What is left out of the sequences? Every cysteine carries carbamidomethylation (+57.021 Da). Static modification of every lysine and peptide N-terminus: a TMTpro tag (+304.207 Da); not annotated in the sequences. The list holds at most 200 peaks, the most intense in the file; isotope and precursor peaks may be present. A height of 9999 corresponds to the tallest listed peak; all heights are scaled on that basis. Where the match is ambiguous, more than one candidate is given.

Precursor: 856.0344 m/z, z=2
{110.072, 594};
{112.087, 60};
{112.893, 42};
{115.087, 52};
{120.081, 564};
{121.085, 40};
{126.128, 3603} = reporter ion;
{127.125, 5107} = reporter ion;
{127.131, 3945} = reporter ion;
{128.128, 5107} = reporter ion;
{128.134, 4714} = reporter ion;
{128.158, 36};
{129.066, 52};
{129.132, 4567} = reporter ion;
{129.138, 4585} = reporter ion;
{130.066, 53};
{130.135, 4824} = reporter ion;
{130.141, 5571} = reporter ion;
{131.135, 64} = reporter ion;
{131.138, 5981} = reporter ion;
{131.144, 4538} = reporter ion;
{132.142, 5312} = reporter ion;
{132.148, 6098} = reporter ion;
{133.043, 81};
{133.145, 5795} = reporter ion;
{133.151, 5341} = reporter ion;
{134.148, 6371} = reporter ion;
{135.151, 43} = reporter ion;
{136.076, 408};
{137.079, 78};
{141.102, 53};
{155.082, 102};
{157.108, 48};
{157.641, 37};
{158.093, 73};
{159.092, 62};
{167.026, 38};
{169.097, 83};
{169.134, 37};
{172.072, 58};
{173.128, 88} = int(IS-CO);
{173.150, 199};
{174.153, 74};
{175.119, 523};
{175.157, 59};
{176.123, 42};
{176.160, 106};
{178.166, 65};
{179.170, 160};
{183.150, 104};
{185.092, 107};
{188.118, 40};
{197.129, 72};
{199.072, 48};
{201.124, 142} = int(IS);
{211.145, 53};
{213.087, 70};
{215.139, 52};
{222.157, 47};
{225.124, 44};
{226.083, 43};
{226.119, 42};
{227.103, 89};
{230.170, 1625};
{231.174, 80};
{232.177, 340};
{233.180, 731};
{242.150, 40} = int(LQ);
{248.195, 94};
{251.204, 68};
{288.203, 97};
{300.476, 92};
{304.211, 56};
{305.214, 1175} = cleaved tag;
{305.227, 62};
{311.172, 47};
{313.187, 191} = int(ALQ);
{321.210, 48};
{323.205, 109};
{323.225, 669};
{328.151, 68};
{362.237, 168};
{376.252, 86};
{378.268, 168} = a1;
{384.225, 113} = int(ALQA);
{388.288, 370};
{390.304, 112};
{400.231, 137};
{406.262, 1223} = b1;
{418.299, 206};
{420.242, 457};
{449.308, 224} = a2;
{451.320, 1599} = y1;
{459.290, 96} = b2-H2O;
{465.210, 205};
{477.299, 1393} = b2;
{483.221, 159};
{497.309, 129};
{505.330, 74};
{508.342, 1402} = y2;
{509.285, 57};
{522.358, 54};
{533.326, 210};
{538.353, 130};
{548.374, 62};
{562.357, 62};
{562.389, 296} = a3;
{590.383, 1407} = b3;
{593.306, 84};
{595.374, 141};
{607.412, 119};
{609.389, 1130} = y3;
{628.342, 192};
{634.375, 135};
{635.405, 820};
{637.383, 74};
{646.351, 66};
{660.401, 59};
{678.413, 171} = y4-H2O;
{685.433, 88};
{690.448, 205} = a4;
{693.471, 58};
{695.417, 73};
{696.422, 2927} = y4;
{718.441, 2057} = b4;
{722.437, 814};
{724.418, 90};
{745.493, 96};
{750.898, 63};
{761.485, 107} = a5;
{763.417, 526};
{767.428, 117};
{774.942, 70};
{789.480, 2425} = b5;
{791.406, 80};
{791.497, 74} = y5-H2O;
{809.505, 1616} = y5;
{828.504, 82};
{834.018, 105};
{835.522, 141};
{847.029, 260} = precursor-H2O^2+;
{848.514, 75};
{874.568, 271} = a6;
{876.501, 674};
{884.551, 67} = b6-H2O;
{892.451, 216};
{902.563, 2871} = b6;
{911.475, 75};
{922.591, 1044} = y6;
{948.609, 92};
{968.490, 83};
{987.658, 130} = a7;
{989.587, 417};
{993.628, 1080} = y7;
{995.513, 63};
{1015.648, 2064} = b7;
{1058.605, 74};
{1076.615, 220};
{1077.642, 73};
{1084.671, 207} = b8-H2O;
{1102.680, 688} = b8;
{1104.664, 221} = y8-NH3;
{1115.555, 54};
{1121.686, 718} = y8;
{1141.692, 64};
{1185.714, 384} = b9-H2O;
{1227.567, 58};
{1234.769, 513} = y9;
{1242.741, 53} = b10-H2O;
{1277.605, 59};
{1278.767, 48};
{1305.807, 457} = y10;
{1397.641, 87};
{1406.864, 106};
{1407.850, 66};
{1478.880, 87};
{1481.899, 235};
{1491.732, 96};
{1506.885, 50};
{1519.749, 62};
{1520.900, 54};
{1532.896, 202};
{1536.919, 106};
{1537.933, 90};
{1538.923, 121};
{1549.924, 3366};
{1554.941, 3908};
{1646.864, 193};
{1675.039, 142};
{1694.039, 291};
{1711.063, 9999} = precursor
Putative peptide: TALQALISTGK [secure]
Monoisotopic mass: 1710.0537 Da
Matched intensity: 82%
Bonds covered: 10 of 10
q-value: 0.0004
Measured neutral mass: 1710.054 Da
Stretches of unproven order: none

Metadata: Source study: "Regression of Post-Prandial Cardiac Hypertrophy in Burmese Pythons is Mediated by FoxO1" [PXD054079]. Organism(s): Python bivittatus. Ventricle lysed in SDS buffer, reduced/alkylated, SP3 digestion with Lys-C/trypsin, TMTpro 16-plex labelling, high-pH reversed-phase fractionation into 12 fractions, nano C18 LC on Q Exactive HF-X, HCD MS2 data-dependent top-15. Sample details: material: heart ventricle tissue; mixed: pooled feeding timepoints (TMT multiplex). The digest was prepared with trypsin. Note that the instrument was Q Exactive HF-X. Note that fragments of known charge are reported as if singly charged.